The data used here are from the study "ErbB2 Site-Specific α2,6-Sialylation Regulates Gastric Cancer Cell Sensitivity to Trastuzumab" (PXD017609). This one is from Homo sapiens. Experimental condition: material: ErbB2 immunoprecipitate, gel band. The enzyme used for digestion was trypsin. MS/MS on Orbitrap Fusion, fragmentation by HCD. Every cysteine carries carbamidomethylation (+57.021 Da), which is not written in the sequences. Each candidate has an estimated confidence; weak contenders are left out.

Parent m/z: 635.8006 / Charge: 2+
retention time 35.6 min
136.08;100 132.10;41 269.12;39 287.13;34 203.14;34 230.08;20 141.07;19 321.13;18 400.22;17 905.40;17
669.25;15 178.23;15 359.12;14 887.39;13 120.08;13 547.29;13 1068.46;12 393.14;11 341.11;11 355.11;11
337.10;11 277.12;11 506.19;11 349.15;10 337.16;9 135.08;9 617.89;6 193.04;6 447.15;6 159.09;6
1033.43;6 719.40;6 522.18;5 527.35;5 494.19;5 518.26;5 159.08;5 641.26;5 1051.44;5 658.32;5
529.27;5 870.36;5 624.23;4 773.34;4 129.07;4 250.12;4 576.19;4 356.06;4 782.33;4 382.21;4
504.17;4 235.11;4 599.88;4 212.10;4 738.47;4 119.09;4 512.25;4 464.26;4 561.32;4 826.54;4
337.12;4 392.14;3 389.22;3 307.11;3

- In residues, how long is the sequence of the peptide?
  It has 11 residues.

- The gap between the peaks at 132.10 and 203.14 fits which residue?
  The residue matching the gap of 71.04 is alanine (A), residue mass 71.04.

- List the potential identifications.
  {"GTQLFEDNYAL": "almost certain"}

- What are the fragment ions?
  132.10 [y1], 203.14 [y2], 159.08 [b2], 287.13 [b3], 400.22 [b4], 547.29 [b5], 905.40 [b8], 1068.46 [b9], 141.07 [b2-H2O], 269.12 [b3-H2O], 382.21 [b4-H2O], 529.27 [b5-H2O], 658.32 [b6-H2O], 773.34 [b7-H2O], 887.39 [b8-H2O], 1051.44 [b9-NH3], 230.08 [int DN], 235.11 [int YA], 277.12 [int FE], 341.11 [int EDN-H2O], 349.15 [int NYA], 359.12 [int EDN], 389.22 [int QLF], 392.14 [int FED], 393.14 [int DNY], 506.19 [int FEDN], 518.26 [int QLFE], 522.18 [int EDNY], 120.08 [imm. F], 136.08 [imm. Y]

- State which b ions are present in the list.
  b2, b3, b4, b5, b8 and b9.

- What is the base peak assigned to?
  Peak m/z 136.08 -> imm. Y: the immonium ion of tyrosine.